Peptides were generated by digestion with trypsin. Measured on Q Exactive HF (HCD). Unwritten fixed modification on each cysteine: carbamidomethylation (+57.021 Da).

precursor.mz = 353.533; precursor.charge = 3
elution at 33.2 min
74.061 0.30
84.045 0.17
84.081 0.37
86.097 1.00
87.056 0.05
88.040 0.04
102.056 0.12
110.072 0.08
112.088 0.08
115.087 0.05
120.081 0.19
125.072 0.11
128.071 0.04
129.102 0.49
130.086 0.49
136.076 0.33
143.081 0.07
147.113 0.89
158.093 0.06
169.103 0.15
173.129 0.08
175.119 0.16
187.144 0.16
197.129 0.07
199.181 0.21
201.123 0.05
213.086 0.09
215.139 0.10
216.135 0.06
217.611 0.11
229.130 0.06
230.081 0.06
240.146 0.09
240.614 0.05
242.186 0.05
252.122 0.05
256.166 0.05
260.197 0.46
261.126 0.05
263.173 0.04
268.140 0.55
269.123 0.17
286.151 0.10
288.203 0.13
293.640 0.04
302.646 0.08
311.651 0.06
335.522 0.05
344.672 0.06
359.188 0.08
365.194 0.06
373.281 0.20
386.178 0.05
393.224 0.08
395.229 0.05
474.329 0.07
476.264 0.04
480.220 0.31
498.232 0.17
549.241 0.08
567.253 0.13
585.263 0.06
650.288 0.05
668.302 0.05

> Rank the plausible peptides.
ERPDSTLIK
Match confidence: 0.99
Also possible: none

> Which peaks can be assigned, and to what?
imm(L/I) at 86.097, y1 at 147.113, b2-H2O at 268.140, y1-H2O at 129.102, y1-NH3 at 130.086, y2 at 260.197, imm(K-NH3) at 84.081, b4-H2O at 480.220, y1 2+ at 74.061, y3 at 373.281, imm(E-H2O) at 84.045, b4 at 498.232, b2-NH3 at 269.123, y3 2+ at 187.144, b5-H2O at 567.253, a1 at 102.056, internal TL at 215.139, b2 at 286.151, internal PD at 213.086, imm(R-NH3) at 112.088, y4 at 474.329, internal TL-H2O at 197.129, b3-H2O at 365.194, b5 at 585.263, b6-H2O at 668.302, b4-H2O 2+ at 240.614, y2-H2O at 242.186, imm(D) at 88.040

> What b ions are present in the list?
b2, b4 and b5.

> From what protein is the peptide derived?
Sodium/potassium-transporting ATPase subunit beta-1 (nkb-1, Q93235, Caenorhabditis elegans), residues 106 to 114.

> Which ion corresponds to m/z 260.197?
The peak at m/z 260.197 comes from y2, that is, the last 2 residues (IK), charge 1+.